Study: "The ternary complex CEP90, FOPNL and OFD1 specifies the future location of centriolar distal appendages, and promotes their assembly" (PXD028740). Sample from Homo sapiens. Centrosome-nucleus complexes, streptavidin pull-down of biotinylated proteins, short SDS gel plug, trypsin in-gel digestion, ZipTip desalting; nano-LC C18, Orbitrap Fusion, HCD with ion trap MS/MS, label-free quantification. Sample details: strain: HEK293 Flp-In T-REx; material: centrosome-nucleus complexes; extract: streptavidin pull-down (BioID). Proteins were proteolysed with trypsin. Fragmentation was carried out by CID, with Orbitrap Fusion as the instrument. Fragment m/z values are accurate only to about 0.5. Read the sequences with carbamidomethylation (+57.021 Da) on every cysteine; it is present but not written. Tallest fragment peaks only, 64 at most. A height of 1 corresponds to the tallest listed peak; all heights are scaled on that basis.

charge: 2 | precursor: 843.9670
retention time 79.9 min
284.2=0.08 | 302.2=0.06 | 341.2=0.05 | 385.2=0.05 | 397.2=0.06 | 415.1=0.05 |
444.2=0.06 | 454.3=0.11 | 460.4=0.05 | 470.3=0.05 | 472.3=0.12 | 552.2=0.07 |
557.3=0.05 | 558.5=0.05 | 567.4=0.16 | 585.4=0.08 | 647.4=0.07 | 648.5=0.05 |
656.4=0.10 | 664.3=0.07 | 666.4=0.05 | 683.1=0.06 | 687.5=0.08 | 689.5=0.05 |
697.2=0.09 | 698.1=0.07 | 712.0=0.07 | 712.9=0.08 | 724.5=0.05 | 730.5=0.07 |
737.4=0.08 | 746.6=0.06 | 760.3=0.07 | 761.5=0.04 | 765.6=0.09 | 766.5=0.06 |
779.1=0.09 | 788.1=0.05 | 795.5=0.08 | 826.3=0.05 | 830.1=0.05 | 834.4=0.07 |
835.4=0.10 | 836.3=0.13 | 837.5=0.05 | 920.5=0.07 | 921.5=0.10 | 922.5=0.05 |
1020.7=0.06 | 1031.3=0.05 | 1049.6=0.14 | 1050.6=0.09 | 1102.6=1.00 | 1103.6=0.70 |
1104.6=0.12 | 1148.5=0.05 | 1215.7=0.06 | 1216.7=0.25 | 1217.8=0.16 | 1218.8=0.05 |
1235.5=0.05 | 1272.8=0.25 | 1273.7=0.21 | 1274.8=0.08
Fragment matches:
y11	1102.6
y11 isotope	1103.6
y13	1272.8
y13 isotope	1273.7
b6-H2O	567.4
b5	472.3
b5-H2O	454.3
b6	585.4
b3-H2O	284.2
b7-H2O	664.3
y7	730.5
a5	444.2
b4-H2O	397.2
b3	302.2
y12	1215.7
a6	557.3
b4	415.1
Peptide candidates:
- STLIGLPSTSAVTSQPK (prob. 80%)
Precursor neutral mass: 1685.919 Da